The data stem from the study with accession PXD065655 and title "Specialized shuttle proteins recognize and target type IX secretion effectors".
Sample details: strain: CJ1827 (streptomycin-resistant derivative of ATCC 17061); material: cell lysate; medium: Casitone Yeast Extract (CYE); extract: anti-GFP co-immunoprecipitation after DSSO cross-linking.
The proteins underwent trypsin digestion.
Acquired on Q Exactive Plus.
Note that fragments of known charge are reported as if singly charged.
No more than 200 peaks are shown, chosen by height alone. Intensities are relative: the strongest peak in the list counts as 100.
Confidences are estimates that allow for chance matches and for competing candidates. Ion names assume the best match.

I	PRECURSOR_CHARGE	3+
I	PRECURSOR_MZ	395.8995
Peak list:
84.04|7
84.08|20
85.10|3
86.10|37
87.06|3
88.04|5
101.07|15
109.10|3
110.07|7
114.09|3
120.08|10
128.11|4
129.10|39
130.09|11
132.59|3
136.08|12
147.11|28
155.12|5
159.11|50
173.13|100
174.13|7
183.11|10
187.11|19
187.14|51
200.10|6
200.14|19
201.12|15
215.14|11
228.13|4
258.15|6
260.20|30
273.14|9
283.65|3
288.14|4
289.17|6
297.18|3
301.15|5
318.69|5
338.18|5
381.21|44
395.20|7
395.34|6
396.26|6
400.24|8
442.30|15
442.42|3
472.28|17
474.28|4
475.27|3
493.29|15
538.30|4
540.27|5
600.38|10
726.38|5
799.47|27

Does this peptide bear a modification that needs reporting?
No, none to report.

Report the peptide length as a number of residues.
Number of residues: 11.

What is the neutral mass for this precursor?
Taking the proton mass 1.00728 off the m/z and then multiplying by 3 gives 1184.677 Da.

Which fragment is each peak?
147.11 = y1 +K, 260.20 = y2 +L, 472.28 = y4 +PD, 600.38 = y5 +K, 799.47 = y7 +AQ, 400.24 = y7 2+, 493.29 = y9 2+ +SV, 201.12 = b2 +TV, 129.10 = y1-H2O, 130.09 = y1-NH3, 183.11 = b2-H2O, 173.13 = a2, 159.11 = int VS-CO, 187.11 = int VS, 200.10 = int AQ, 258.15 = int SVA, 84.04 = imm(Q-NH3), 84.08 = imm(K-NH3), 86.10 = imm(L/I), 88.04 = imm(D), 101.07 = imm(Q), 174.13 = a2 13C

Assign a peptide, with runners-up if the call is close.
TVSVAQKPDLK
Chance of being right: 99%

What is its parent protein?
Gliding motility-associated C-terminal domain-containing protein (SAMN05444388_102306, A0A1M5IYK5), residues 120 to 130.

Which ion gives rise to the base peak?
Ion a2 is the peak at m/z 173.13: the first 2 residues (TV), charge 1+, minus CO.

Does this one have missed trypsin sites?
Zero missed sites.